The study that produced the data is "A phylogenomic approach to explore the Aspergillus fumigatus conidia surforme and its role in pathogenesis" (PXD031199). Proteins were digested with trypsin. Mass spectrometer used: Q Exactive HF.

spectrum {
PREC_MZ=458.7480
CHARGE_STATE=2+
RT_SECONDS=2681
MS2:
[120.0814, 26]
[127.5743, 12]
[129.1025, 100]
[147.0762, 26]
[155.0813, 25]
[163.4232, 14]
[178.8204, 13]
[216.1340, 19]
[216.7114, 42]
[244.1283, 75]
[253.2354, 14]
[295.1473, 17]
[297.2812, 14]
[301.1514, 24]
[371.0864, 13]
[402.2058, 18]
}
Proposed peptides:
1) SKWLTGPQ | secure
Chemical formula: C42H65N11O12; Mass error: +0.0 ppm; Cleavages seen: 4 of 7; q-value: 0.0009; Protein match: Enolase 1 (ENO1, P00924); Location: 271-278; Precursor neutral mass: 915.481 Da; Specificity: one end was not made by the enzyme; Stretches of unproven order: S1-K2, W3-T5
Fragment ions: y1 = 147.0762, y2 = 244.1283, y3 = 301.1514, b2 = 216.1340